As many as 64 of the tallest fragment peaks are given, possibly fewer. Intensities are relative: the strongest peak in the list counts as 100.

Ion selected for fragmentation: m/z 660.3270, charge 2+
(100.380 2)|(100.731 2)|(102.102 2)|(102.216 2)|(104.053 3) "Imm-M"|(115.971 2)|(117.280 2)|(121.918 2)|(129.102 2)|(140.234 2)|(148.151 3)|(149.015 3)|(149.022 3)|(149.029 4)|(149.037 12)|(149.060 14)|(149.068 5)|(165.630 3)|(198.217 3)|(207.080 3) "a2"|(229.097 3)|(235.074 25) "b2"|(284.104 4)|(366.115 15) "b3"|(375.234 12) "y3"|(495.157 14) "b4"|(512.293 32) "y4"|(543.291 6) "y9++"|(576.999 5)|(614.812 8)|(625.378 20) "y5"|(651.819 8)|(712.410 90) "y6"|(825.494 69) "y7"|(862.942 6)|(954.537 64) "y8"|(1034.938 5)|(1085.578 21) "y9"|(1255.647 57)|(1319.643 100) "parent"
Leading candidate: M[Oxidation]SMEISIHRSL
Probability: 99%
Formula: C54H94N16O18S2
Calculated mass: 1318.6373 Da
Error: +1.6 ppm
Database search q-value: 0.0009
Protein: Serine/threonine-protein kinase PLK1 (PLK1, P53350)
Protein positions: 98-108
Protein's organism: Homo sapiens
Residues the ladder does not order: M1-S2, R9-L11

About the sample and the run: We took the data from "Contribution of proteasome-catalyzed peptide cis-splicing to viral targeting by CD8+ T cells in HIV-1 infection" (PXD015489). Sample source (organism): Homo sapiens. Experimental condition: strain: CD4.221 HLA-C*03:03 transfectant; material: B cell line cells; treatment: HIV-1 NL4-3 infection; extract: HLA class I-bound peptides (W6/32 immunoprecipitation). No digest: the peptides were measured without adding a protease. Run on Orbitrap Fusion Lumos.